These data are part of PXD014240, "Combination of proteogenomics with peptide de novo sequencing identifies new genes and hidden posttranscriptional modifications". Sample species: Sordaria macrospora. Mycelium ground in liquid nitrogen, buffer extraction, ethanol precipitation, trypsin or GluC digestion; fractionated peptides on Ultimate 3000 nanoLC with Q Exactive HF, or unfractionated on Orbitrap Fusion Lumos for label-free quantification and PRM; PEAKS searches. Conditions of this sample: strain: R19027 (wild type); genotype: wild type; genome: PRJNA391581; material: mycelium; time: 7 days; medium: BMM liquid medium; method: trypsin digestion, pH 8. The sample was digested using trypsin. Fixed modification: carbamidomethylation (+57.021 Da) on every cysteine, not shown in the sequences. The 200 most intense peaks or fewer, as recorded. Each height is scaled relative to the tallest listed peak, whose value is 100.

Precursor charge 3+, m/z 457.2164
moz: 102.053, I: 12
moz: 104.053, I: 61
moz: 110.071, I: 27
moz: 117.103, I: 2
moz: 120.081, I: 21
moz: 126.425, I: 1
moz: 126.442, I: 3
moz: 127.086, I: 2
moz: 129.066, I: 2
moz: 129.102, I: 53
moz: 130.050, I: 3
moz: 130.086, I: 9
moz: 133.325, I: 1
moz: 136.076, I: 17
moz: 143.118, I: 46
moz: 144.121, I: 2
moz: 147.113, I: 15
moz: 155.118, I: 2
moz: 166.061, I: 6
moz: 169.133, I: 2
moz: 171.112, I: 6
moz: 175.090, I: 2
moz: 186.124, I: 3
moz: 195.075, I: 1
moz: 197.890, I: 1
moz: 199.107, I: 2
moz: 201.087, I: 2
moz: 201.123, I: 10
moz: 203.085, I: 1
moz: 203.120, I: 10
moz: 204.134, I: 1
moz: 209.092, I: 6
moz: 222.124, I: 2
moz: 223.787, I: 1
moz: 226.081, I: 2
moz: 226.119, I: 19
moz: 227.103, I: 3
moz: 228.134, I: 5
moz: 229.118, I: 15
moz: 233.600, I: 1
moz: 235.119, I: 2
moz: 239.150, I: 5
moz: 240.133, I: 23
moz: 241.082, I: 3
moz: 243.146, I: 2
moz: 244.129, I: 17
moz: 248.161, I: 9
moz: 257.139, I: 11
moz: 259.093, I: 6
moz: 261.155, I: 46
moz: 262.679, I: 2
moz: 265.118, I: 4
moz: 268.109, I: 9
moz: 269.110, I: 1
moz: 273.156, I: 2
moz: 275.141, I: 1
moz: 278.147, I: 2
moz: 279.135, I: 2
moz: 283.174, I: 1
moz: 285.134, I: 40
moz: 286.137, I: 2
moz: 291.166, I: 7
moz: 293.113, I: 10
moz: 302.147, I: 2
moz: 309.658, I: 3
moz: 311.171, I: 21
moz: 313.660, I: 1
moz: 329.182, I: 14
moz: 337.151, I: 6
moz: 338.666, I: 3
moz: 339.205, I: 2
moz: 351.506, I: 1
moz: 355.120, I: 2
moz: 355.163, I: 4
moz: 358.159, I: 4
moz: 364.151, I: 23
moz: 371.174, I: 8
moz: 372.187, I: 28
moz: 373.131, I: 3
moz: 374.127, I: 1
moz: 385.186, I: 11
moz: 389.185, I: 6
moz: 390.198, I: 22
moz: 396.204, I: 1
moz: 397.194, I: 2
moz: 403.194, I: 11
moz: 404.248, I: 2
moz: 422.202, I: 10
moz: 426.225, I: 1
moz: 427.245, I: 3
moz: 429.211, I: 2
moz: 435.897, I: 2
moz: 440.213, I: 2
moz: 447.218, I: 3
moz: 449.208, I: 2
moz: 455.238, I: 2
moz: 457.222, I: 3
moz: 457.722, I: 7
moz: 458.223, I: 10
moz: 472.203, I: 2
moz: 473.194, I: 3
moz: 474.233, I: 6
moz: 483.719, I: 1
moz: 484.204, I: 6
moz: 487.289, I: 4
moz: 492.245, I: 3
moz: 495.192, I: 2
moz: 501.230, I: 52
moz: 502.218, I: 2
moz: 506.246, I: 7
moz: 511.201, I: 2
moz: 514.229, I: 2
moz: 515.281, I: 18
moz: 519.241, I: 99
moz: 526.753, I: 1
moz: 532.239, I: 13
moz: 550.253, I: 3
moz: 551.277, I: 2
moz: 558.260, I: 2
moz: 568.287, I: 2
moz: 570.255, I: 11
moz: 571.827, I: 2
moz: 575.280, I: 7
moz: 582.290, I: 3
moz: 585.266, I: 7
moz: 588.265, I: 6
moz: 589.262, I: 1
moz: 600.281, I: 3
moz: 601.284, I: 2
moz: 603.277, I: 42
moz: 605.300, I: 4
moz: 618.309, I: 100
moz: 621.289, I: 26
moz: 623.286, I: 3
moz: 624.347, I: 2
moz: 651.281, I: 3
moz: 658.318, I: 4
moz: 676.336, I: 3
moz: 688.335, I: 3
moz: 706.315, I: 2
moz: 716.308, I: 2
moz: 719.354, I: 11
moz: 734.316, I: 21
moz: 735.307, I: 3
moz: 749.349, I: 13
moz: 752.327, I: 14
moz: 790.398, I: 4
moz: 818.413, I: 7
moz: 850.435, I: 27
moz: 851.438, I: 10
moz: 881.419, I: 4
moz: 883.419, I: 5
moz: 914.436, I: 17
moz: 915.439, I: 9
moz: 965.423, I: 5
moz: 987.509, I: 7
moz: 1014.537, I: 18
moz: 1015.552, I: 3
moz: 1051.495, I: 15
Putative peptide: EKYEAMVEENK
Confidence: 0.99
Not ruled out: none close
Modified residues: none; Chemical formula: C58H92N14O22S; Theoretical neutral mass: 1368.6231 Da; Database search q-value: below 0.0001; Protein: Maltose/galactoside acetyltransferase domain-containing protein (SMACR_08658, A0A8S8ZKL0); Position in protein: 228-238; Taxon: Sordaria macrospora; Measured neutral mass: 1368.627 Da; Order taken from the database: E1-E4
Assigned peaks: 147.113 -> y1; 261.155 -> y2; 390.198 -> y3; 519.241 -> y4; 618.309 -> y5; 309.658 -> y5^2; 749.349 -> y6; 550.253 -> b4; 621.289 -> b5; 752.327 -> b6; 129.102 -> y1-18; 130.086 -> y1-17; 243.146 -> y2-18; 244.129 -> y2-17; 372.187 -> y3-18; 501.230 -> y4-18; 502.218 -> y4-17; 240.133 -> b2-18; 403.194 -> b3-18; 532.239 -> b4-18; 603.277 -> b5-18; 734.316 -> b6-18; 735.307 -> b6-17; 102.053 -> a1; 175.090 -> int AM-28; 201.087 -> int EA; 201.123 -> int VE-28; 203.085 -> int AM; 229.118 -> int VE; 241.082 -> int EE-18; 259.093 -> int EE; 265.118 -> int YE-28; 293.113 -> int YE; 358.159 -> int VEE; 364.151 -> int YEA; 472.203 -> int VEEN; 492.245 -> int KYEA; 495.192 -> int YEAM; 104.053 -> imm(M); 136.076 -> imm(Y)